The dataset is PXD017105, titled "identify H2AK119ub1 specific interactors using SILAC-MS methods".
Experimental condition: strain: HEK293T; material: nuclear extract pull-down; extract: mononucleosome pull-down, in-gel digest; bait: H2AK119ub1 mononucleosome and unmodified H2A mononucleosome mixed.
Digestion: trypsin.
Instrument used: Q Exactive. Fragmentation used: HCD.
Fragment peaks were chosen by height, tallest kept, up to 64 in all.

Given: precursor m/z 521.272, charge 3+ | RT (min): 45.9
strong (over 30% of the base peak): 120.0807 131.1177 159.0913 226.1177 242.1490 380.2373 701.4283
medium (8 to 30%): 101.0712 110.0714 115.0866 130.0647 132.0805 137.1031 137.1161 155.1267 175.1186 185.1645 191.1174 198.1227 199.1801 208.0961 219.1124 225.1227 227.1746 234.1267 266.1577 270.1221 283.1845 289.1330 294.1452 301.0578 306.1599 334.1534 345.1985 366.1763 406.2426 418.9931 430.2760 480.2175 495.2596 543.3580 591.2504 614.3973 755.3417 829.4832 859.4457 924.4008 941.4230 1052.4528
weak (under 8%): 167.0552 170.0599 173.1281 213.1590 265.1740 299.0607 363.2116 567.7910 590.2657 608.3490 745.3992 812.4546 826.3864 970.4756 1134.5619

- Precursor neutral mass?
  Subtract 1.00728 from the m/z and multiply the result by 3: 1560.794 Da.

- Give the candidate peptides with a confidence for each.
  LQWFQNHLDPQK(+8)
How sure: 99%

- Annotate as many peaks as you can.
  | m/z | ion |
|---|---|
| 380.2373 | y3 |
| 120.0807 | F immonium |
| 242.1490 | b2 |
| 159.0913 | W immonium |
| 137.1161 | y1-H2O |
| 101.0712 | Q immonium |
| 225.1227 | b2-NH3 |
| 110.0714 | H immonium |
| 155.1267 | y1 |
| 266.1577 | y2-NH3 |
| 480.2175 | int NHLD |
| 283.1845 | y2 |
| 366.1763 | int HLD |
| 859.4457 | y7 |
| 495.2596 | y4 |
| 567.7910 | y9++ |
| 970.4756 | y8-NH3 |
| 265.1740 | y2-H2O |
| 745.3992 | y6 |
| 590.2657 | int QWFQ |
| 608.3490 | y5 |
| 1134.5619 | y9 |
| 363.2116 | y3-NH3 |

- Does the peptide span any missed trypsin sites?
  No.

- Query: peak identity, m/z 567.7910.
  The peak at m/z 567.7910 is y9++: the last 9 residues (FQNHLDPQK), charge 2+.

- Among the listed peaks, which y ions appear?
  y1, y2, y3, y4, y5, y6, y7 and y9.